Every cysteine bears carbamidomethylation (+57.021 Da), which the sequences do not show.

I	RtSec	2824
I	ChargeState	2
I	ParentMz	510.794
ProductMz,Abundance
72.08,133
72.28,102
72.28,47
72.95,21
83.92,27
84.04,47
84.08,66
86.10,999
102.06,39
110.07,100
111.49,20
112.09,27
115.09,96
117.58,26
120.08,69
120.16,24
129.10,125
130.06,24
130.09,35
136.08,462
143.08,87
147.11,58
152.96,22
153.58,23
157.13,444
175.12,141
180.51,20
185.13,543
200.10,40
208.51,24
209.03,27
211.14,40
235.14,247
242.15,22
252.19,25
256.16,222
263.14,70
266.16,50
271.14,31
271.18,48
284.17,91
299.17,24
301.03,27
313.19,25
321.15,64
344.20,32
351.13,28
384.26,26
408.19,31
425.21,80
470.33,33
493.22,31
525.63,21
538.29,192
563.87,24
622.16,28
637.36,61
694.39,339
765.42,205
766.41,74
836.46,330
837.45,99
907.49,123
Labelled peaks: y1 = 175.12, y3 = 425.21, y4 = 538.29, y5 = 637.36, y6 = 694.39, y7 = 765.42, y8 = 836.46, y9 = 907.49, b2 = 185.13, b3 = 256.16, y2-NH3 = 321.15, y3-NH3 = 408.19, a2 = 157.13, AA-CO internal = 115.09, AA internal = 143.08, AAG internal = 200.10, AAAG internal = 271.14, AAGV internal = 299.17, immonium V = 72.08, immonium L/I = 86.10, immonium R-NH3 = 112.09, immonium Y = 136.08
Matches: {"LAAAGVLSYR": "almost certain, 99%"}
Mods: none
Elemental formula: C46H77N13O13
Theoretical neutral mass: 1019.5764 Da
Matched intensity: 70%
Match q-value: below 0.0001
Protein's organism: Nitrospira moscoviensis
Observed mass: 1019.573 Da
Stretches of unproven order: S8-Y9

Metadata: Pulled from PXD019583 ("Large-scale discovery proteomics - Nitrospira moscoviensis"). In terms of species, the sample is from Nitrospira moscoviensis. Recorded for this sample: run type: fraction series; strain: M-1; genome: NZ_CP011801.1; material: cells; medium: NOB mineral salts medium with nitrite; setting: membrane bioreactor, steady state; extract: soluble protein fraction, high pH reversed-phase fractionated; fraction: high pH fraction 8. Digestion of the proteins employed trypsin. Spectra from Q Exactive.